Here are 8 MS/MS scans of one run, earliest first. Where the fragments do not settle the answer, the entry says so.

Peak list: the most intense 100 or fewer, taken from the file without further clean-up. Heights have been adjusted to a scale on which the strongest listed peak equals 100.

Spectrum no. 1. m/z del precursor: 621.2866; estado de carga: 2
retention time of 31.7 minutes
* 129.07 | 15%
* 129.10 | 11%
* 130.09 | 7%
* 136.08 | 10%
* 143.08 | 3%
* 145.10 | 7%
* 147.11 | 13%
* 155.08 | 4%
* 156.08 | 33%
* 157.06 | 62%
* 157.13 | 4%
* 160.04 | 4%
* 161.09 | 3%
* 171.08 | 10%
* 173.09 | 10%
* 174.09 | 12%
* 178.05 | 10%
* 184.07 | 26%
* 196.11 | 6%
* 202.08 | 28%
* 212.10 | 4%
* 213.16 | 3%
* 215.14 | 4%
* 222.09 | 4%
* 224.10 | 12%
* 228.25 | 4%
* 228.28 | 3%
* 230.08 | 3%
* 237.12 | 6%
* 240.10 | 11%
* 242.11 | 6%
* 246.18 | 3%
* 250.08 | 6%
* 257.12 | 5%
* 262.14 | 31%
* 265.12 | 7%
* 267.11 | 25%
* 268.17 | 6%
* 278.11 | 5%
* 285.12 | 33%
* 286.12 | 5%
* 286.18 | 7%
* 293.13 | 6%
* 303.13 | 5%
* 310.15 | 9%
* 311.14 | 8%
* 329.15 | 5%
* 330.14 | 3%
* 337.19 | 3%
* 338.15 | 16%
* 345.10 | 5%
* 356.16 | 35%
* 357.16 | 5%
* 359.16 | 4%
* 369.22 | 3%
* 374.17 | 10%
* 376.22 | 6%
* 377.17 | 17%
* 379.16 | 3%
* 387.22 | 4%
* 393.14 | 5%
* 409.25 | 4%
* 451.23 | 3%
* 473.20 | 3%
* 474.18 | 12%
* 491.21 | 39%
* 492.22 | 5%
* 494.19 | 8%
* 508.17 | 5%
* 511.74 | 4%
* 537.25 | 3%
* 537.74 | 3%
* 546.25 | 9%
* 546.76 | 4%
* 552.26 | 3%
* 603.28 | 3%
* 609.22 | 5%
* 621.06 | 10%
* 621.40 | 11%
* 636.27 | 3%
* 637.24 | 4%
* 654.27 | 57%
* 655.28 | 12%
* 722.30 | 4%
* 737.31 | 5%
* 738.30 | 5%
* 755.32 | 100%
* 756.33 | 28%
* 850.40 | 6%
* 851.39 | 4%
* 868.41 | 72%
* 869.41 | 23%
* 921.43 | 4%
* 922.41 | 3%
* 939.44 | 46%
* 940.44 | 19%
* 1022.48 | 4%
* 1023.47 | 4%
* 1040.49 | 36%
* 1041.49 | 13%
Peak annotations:
y1+ +K: 147.11
y2+ +D: 262.14
y3+ +D: 377.17
y4+ +N: 491.21
y5+ +Y: 654.27
y6+ +T: 755.32
y7+ +L: 868.41
y8+ +A: 939.44
y9+ +T: 1040.49
b2+ +[+57.0215]-GS: 202.08
b3+ +T: 303.13
b4+ +A: 374.17
y1-H2O+: 129.10
y1-NH3+: 130.09
y3-H2O+: 359.16
y4-H2O+: 473.20
y4-NH3+: 474.18
y5-H2O+: 636.27
y5-NH3+: 637.24
y6-H2O+: 737.31
y7-H2O+: 850.40
y8-H2O+: 921.43
y8-NH3+: 922.41
y9-H2O+: 1022.48
y9-H2O++: 511.74
b2-H2O+: 184.07
b3-H2O+: 285.12
b4-H2O+: 356.16
a2+: 174.09
int TA-CO: 145.10
int TA-H2O: 155.08
int TA: 173.09
int LT: 215.14
int ND: 230.08
int TAL-H2O: 268.17
int YN: 278.11
int TAL: 286.18
int NDD: 345.10
int TYN: 379.16
int TALT: 387.22
int YND: 393.14
int TYND: 494.19
int YNDD: 508.17
imm Y: 136.08
b3-H2O+ 13C: 286.12
b4-H2O+ 13C: 357.16
y4+ 13C: 492.22
y5+ 13C: 655.28
y6+ 13C: 756.33
y7+ 13C: 869.41
y8+ 13C: 940.44
y9+ 13C: 1041.49
Peptide candidates:
  [+57.0215]-GSTALTYNDDK 70%
Neutral mass: 1240.559 Da

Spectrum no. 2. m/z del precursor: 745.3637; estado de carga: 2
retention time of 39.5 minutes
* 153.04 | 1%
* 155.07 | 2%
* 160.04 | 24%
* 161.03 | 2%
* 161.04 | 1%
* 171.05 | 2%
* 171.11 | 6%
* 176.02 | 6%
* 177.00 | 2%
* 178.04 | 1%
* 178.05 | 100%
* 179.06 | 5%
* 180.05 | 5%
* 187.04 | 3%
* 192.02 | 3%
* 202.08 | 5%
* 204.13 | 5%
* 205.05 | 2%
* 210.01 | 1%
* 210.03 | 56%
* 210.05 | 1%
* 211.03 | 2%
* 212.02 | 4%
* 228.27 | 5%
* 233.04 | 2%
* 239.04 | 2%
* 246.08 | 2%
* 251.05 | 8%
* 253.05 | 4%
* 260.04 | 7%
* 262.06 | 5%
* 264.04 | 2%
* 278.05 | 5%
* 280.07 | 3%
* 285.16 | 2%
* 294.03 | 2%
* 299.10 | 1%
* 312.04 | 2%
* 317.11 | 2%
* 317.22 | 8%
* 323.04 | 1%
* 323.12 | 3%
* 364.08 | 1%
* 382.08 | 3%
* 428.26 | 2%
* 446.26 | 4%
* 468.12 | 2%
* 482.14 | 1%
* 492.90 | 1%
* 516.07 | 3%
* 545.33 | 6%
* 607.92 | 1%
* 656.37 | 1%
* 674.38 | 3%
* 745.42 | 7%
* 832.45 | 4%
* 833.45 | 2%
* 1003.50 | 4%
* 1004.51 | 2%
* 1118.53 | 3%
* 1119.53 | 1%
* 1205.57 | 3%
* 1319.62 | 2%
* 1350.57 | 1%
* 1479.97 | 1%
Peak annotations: none
Peptide candidates: unassigned
Neutral mass: 1488.713 Da

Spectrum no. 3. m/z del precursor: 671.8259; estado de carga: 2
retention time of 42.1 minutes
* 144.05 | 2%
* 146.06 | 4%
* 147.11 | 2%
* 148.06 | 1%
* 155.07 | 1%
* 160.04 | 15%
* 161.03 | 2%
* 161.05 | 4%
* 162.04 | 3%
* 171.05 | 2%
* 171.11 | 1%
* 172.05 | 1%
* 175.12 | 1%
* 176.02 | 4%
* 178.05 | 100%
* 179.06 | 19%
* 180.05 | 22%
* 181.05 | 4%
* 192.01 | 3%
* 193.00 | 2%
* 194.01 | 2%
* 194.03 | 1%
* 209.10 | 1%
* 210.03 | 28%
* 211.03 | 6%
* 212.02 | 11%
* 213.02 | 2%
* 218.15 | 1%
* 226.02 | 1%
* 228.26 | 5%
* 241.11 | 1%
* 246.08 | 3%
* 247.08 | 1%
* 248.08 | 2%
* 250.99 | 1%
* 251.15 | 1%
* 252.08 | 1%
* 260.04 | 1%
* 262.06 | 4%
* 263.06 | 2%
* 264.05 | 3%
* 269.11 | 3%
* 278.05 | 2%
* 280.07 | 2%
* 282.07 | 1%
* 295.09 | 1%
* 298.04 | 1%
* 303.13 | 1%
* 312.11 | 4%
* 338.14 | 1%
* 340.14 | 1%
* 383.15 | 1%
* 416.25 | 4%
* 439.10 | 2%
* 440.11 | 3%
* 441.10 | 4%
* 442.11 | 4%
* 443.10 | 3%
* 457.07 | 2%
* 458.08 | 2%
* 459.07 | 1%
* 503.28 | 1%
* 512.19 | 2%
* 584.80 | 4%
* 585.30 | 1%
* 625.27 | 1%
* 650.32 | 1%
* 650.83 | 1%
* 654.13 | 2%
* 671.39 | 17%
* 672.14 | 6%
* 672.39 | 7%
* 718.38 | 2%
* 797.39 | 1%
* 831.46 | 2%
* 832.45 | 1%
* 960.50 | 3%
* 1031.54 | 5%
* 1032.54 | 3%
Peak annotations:
y1+ +K: 147.11
y2+ +A: 218.15
y4+ +PT: 416.25
y5+ +S: 503.28
y7+ +TN: 718.38
y8+ +I: 831.46
y9+ +E: 960.50
y10+ +A: 1031.54
y11++ +H: 584.80
b2+ +[+43.0058]-MH: 312.11
b3+ +A: 383.15
b4+ +E: 512.19
b5+ +I: 625.27
y11++ 13C: 585.30
y10+ 13C: 1032.54
Peptide candidates:
  [+43.0058]-MHAEITNSPTAK 40%
Neutral mass: 1341.637 Da

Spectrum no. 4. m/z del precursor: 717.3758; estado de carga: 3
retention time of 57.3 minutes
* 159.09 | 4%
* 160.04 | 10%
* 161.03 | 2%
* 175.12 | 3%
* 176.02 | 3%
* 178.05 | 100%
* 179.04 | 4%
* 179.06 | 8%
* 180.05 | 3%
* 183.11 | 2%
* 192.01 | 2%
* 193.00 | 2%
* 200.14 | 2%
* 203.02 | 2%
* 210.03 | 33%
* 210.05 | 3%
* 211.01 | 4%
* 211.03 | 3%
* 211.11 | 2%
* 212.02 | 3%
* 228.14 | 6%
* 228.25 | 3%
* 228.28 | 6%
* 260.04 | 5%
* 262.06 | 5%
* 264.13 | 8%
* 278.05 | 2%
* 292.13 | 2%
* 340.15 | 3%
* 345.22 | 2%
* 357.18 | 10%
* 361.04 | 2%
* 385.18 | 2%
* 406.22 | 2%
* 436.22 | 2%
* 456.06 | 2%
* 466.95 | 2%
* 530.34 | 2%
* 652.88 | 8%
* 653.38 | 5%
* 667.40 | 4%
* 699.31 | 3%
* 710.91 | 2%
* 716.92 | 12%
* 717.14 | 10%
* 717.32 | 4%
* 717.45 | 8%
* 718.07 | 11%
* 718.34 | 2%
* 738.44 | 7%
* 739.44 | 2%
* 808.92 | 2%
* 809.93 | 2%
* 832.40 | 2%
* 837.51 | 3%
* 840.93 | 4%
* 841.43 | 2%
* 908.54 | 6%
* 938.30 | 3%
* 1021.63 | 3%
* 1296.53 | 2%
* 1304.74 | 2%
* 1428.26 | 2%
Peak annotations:
y1+ +R: 175.12
y3+ +VA: 345.22
y4+ +K[+57.0215]: 530.34
y5+ +H: 667.40
y6+ +A: 738.44
y7+ +V: 837.51
y8+ +A: 908.54
y9+ +L: 1021.63
y12+ +GPE: 1304.74
y12++: 652.88
y15++ +M[+15.9949]ND: 840.93
b2+ +LN: 228.14
b3+ +E: 357.18
b2-NH3+: 211.11
b3-NH3+: 340.15
a2+: 200.14
y12++ 13C: 653.38
y6+ 13C: 739.44
y15++ 13C: 841.43
Peptide candidates:
  LNEIM[+15.9949]NDGPELAVAHK[+57.0215]VAR 55%
  LNEIM[+15.9949]NDGPELAVAH[+57.0215]KVAR 20%
Localization is not certain.
Neutral mass: 2149.106 Da

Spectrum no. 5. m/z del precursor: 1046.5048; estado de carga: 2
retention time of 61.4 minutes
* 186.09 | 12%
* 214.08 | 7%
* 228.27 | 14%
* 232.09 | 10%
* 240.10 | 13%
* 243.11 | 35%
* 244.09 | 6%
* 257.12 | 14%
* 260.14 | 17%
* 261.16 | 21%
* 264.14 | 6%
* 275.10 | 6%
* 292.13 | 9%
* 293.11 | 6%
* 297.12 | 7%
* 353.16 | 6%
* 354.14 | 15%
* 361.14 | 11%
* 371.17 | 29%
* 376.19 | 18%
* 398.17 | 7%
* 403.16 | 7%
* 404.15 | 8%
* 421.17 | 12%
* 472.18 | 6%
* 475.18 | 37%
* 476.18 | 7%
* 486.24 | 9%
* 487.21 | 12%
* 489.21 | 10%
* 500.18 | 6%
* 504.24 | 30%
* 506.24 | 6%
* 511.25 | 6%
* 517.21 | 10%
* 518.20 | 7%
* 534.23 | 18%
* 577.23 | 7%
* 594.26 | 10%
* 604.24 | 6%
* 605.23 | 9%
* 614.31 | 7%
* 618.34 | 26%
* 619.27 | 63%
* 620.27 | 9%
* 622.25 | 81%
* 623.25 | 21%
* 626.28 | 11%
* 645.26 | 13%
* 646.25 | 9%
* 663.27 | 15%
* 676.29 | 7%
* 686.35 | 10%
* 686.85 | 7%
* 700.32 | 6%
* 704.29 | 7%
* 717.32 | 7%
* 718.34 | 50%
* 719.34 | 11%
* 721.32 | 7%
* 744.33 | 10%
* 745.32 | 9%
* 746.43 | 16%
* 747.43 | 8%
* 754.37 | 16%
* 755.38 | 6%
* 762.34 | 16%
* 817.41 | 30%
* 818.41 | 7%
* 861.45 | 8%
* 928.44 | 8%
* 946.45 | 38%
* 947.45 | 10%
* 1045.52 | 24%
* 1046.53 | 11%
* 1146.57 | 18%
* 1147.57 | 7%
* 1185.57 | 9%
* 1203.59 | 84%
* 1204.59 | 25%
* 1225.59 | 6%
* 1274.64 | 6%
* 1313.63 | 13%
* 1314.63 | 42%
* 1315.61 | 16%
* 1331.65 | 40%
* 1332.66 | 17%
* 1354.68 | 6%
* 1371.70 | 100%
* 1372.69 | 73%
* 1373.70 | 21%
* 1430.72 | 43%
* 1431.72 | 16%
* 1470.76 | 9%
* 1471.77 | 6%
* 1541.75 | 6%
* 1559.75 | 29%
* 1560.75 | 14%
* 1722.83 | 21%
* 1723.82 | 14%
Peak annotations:
y5+: 618.34
y6+ +K: 746.43
y7+ +D: 861.45
y11+: 1274.64
y12+ +P: 1371.70
y12++: 686.35
y13+ +V: 1470.76
b2+ +[+57.0215]-SS: 232.09
b3+ +E: 361.14
b4+ +N: 475.18
b5+ +F: 622.25
b6+ +V: 721.32
y4-NH3+: 504.24
y12-NH3+: 1354.68
b2-H2O+: 214.08
b5-H2O+: 604.24
b5-NH3+: 605.23
b6-NH3+: 704.29
a5+: 594.26
int PGNE: 398.17
int PGNEI: 511.25
int PGNEID: 626.28
b4+ 13C: 476.18
b5+ 13C: 623.25
y12++ 13C: 686.85
y6+ 13C: 747.43
y12+ 13C: 1372.69
y12+ 13C2: 1373.70
y13+ 13C: 1471.77
Peptide candidates:
  [+57.0215]-SSENFVPGNEIDKPC[+57.0215]TIK 65%
Neutral mass: 2090.995 Da

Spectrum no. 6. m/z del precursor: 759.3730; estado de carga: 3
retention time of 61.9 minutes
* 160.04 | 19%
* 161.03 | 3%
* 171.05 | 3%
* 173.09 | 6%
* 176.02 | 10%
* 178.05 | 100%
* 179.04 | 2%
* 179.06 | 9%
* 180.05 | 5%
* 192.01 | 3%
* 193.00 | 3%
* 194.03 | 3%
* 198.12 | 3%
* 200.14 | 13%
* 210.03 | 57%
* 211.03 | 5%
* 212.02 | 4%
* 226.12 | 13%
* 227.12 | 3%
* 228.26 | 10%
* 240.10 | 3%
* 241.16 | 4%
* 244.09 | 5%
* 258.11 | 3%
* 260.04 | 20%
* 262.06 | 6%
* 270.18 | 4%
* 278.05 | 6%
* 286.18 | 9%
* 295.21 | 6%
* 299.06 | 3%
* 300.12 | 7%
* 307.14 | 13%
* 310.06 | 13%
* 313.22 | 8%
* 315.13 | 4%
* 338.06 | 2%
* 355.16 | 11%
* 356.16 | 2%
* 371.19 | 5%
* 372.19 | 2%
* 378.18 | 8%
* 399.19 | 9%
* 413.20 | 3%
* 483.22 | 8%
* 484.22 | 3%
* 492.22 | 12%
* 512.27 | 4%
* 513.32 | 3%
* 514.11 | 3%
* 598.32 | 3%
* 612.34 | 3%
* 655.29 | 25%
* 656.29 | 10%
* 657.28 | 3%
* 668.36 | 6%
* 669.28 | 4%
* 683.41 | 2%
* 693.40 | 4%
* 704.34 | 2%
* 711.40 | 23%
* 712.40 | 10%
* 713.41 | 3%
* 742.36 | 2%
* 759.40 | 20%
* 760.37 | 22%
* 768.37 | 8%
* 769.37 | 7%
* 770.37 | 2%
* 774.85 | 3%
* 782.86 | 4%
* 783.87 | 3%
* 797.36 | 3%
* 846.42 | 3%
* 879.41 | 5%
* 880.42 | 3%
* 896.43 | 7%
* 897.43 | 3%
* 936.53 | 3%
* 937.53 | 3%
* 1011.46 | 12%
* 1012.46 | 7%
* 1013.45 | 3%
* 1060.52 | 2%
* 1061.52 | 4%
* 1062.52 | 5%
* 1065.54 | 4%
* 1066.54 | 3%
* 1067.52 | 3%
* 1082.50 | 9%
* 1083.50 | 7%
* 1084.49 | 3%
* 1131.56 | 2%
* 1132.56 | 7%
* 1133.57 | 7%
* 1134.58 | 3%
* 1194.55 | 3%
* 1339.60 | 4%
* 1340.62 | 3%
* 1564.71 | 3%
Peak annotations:
y2+ +C[+57.0215]K: 307.14
y3+ +A: 378.18
y4+ +N: 492.22
y5+ +Y: 655.29
y6+ +L: 768.37
y7+ +Q: 896.43
y8+ +D: 1011.46
y9+ +A: 1082.50
y11+ +EQ: 1339.60
y13+ +PQ: 1564.71
y13++: 782.86
b2+ +AK: 200.14
b3+ +L: 313.22
b6+ +PSD: 612.34
b7+ +V: 711.40
b9+ +PQ: 936.53
y7-NH3+: 879.41
b3-H2O+: 295.21
b7-H2O+: 693.40
a7+: 683.41
int PSD: 300.12
int QAD: 315.13
int PQE: 355.16
int PSDV: 399.19
int LPSD: 413.20
int PQEQ: 483.22
int PQEQAD: 669.28
int PQE 13C: 356.16
y5+ 13C: 656.29
b7+ 13C: 712.40
b7+ 13C2: 713.41
y6+ 13C: 769.37
y6+ 13C2: 770.37
y7-NH3+ 13C: 880.42
y7+ 13C: 897.43
b9+ 13C: 937.53
y8+ 13C: 1012.46
y9+ 13C: 1083.50
Peptide candidates:
  AKLPSDVPQEQADQLYNAC[+57.0215]K isolated at M+1 99%
Cleavages seen: 13 of 19; Neutral mass: 2275.097 Da (M+1 peak)

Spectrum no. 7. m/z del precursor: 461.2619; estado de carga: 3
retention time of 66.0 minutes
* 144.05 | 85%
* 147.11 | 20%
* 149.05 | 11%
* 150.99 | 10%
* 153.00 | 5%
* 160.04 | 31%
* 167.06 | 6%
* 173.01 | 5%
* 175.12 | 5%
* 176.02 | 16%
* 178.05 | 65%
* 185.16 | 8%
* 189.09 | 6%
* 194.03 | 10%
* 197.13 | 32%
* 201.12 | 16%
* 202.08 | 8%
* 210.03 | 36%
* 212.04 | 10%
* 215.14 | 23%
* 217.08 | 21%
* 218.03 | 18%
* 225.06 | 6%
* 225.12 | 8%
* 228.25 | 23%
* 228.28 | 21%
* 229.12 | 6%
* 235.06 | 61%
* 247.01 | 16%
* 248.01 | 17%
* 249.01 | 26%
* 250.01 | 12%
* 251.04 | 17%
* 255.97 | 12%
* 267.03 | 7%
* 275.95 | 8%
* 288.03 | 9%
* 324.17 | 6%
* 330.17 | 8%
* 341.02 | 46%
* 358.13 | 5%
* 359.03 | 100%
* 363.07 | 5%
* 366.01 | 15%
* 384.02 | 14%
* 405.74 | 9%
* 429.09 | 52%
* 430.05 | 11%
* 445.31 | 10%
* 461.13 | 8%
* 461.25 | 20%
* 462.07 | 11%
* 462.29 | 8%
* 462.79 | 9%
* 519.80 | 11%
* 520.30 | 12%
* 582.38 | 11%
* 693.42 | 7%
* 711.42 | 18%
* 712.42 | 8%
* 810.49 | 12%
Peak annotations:
y1+ +K: 147.11
y4+ +H[+57.0215]LK: 582.38
y5+ +E: 711.42
y6+ +V: 810.49
y6++: 405.74
y8++ +DL: 519.80
y5-H2O+: 693.42
b2-H2O+: 225.12
a2+: 215.14
y8++ 13C: 520.30
Peptide candidates:
  ELTDLVEH[+57.0215]LKK 20%
  ELTDLVEHLK[+57.0215]K 20%
Localization is not certain.
Neutral mass: 1380.764 Da

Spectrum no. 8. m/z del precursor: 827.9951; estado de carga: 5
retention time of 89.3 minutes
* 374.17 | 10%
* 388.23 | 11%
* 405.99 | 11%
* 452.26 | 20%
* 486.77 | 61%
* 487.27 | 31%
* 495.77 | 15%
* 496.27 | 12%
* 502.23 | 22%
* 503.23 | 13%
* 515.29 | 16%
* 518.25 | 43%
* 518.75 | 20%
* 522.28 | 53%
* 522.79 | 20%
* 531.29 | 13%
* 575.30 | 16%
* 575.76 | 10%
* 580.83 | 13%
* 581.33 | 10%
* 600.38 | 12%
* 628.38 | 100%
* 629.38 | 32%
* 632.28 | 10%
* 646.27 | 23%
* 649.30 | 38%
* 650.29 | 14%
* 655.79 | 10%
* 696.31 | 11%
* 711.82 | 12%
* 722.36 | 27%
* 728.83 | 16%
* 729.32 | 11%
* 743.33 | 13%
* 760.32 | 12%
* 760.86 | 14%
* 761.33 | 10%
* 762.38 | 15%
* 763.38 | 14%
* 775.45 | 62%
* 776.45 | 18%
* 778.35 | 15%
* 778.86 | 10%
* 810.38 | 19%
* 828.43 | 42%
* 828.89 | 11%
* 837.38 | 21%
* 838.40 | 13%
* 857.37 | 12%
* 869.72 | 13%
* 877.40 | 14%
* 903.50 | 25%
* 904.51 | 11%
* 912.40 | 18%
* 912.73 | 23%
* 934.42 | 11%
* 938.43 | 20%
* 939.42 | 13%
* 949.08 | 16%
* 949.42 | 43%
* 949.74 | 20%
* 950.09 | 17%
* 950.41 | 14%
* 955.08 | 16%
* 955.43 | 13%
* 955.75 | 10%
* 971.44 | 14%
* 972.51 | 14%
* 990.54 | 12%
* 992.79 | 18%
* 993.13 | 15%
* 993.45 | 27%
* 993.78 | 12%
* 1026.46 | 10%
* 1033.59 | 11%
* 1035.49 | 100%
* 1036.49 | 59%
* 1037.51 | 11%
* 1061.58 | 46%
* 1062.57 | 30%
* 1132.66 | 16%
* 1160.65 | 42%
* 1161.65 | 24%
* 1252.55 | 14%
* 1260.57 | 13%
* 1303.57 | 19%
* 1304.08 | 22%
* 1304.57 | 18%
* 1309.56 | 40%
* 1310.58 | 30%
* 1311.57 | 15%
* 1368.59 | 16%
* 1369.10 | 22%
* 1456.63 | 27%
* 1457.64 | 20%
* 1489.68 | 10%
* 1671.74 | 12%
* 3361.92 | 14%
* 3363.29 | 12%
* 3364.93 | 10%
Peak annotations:
y4+: 575.30
y5+ +F: 722.36
y6+ +D: 837.38
y7+ +T: 938.43
y8+ +P: 1035.49
y8++: 518.25
y10+ +GC[+57.0215]: 1252.55
y11+ +G: 1309.56
y12+ +F: 1456.63
y12++: 728.83
y13++ +V: 778.35
y23++: 1303.57
y24+++ +E: 912.40
y25+++ +Q: 955.08
y26+++ +I: 992.79
b5+: 515.29
b6+ +L: 628.38
b7+ +F: 775.45
b7++: 388.23
b8+ +Q: 903.50
b8++: 452.26
b9+ +S: 990.54
b9++: 495.77
b10+ +A: 1061.58
b10++: 531.29
b11+ +V: 1160.65
b11++: 580.83
y11-H2O++: 646.27
b9-H2O+: 972.51
b9-H2O++: 486.77
b10-H2O++: 522.28
a6+: 600.38
b9-H2O++ 13C: 487.27
y8++ 13C: 518.75
b10-H2O++ 13C: 522.79
b11++ 13C: 581.33
b6+ 13C: 629.38
y12++ 13C: 729.32
b7+ 13C: 776.45
y13++ 13C: 778.86
b8+ 13C: 904.51
y24+++ 13C: 912.73
y26+++ 13C: 993.13
y8+ 13C: 1036.49
b11+ 13C: 1161.65
y12+ 13C: 1457.64
Peptide candidates:
  RAVTSLFQSAVIQESGSTTHHEVDVFGGC[+57.0215]PTDFSFH[+57.0215]K 70%
Neutral mass: 4134.939 Da

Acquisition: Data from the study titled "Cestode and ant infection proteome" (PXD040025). Species sampled: Temnothorax nylanderi. Protease: trypsin. Fragment spectra were generated by HCD and measured on Q Exactive HF.